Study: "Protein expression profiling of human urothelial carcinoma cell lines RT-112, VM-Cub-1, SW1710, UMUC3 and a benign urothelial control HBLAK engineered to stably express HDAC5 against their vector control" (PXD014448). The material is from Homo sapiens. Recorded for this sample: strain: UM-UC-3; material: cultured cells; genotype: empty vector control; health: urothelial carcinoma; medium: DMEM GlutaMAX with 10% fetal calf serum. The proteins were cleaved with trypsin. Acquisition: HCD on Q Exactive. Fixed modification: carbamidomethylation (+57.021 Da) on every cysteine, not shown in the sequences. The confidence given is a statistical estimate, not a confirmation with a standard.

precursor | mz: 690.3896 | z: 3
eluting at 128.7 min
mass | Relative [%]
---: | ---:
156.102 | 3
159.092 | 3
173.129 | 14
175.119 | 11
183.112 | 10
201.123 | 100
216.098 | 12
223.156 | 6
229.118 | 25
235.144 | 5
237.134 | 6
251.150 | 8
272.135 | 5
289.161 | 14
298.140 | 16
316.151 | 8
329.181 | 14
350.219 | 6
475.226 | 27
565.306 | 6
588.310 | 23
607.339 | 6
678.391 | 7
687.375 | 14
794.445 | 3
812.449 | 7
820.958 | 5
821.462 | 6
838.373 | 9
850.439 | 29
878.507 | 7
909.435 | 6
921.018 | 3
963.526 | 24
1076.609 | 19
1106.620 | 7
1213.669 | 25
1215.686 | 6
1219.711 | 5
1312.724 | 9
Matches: {"DLSLSQLVHLIYVIGENR": "90%"}
Chemical formula: C93H153N25O28
Theoretical neutral mass: 2068.1317 Da
Error: +7.4 ppm
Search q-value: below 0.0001
Species: Homo sapiens
Measured neutral mass: 2068.147 Da
Stretches of unproven order: D1-L2, S5-V8, G15-E16
Marked peaks: 175.119: y1 | 289.161: y2 | 475.226: y4 | 588.310: y5 | 687.375: y6 | 850.439: y7 | 963.526: y8 | 1076.609: y9 | 1213.669: y10 | 607.339: y10^2 | 820.958: y14^2 | 921.018: y16^2 | 229.118: b2 | 316.151: b3 | 1106.620: b10 | 1219.711: b11 | 272.135: y2-17 | 812.449: y14-17^2 | 298.140: b3-18 | 201.123: a2 | 216.098: internal SQ | 223.156: internal HL-28 | 237.134: internal VH | 251.150: internal HL | 329.181: internal LSQ | 350.219: internal LVH | 821.462: y14^2 iso1